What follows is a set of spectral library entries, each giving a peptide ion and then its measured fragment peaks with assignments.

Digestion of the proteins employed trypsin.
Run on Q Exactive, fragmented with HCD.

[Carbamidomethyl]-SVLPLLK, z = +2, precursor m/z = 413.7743
64.825 3
70.066 16 imm. P
72.045 6
72.082 30 imm. V
74.061 6
84.045 3
84.082 9 imm. K-NH3
86.097 100 imm. L/I
96.871 4
102.055 4
110.072 3
117.066 29 a(1)
120.081 16
129.102 14 y(1)-H2O
130.086 6 y(1)-NH3
134.097 8
136.076 4
143.118 6
144.077 8
147.113 14 y(1)
159.092 4
166.086 4
171.113 34
175.119 13
176.107 3
183.149 6 internal LP-CO
185.165 6 internal VL-CO
198.124 14
199.108 19
199.181 12 internal LL-CO
201.123 4
211.144 14 internal LP
213.160 5 internal VL
216.134 81 a(2)
221.128 15
226.119 6 b(2)-H2O
227.175 7 internal LL
244.129 25 b(2)
247.181 3
249.123 10
260.197 14 y(2)
267.134 6
288.203 3
324.228 17 internal LPL
357.214 5 b(3)
373.280 4 y(3)
384.236 7
384.518 3
387.271 3
404.774 4
409.318 5
437.312 6 internal LPLL
469.324 8
470.334 38 y(4)
485.306 5
486.311 6
497.319 16
508.312 4
538.298 3
565.408 7
583.418 55 y(5)
598.393 4
630.357 11
682.490 5 y(6)
How sure: 0.85

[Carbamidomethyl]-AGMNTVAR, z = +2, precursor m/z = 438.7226
63.298 4
63.302 11
70.066 6
72.082 7 imm. V
74.061 4 imm. T
83.153 1
84.045 6
84.082 7
86.097 18
87.056 2 imm. N
96.873 6
101.072 100 a(1)
104.053 24 imm. M
113.071 4
120.081 2
129.066 1 b(1)
129.103 11
130.086 5
141.066 7
147.113 7
155.081 4
158.093 22 a(2)
159.113 17
173.075 1
175.054 1
175.119 14 y(1)
176.038 5
186.088 47 b(2)
187.108 6
212.103 2
216.098 1 internal NT
244.111 3
246.091 1 internal MN
246.157 9 y(2)
258.146 1
271.656 3 y(5)-H2O 2+
272.107 3
303.177 2
333.658 3
335.684 3
336.187 6
337.667 1 y(6)-NH3 2+
345.225 10 y(3)
346.185 1 y(6) 2+
372.180 4
385.724 9
397.690 1
407.204 3
407.698 6
446.273 15 y(4)
511.250 4
542.304 4 y(5)-H2O
543.289 8 y(5)-NH3
544.286 1
560.315 36 y(5)
586.325 5
616.362 1
674.330 2 y(6)-NH3
688.369 4
689.376 6
691.357 26 y(6)
698.346 1
731.354 4 y(7)-NH3
748.377 31 y(7)
How sure: 0.85

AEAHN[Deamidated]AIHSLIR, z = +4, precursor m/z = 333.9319
96.871 4
101.071 6
102.056 6 imm. E
110.072 32 imm. H
115.022 13
120.081 100
129.066 4
129.102 21
130.086 11
136.076 5
143.016 4
147.113 40
155.082 6
159.092 4
160.043 20
165.102 9
173.092 10 a(2)
175.119 23 y(1)
176.020 4
183.149 4
187.072 4
187.108 5
191.118 8
209.104 4
219.113 6
234.145 25
242.084 7
245.093 5
260.198 5
262.151 6
272.173 7
276.134 9
278.185 27
288.203 10 y(2)
304.189 5 y(5)-H2O 2+
313.193 7 y(5) 2+
315.134 6
315.202 4
316.131 5
322.188 8 internal AIH
325.170 6
343.208 6
348.530 7
354.533 12 y(9) 3+
378.213 6 y(10) 3+
391.238 13
401.286 6 y(3)
409.220 13 internal AIHS
415.222 17
417.246 4
448.228 5
458.308 7
462.766 8 y(8) 2+
469.255 6
488.320 20 y(4)
501.286 4
502.269 17
506.198 5 b(5)-H2O
519.297 10
531.297 5 y(9) 2+
540.293 9
555.363 10
566.312 6
625.376 6 y(5)
How sure: 0.95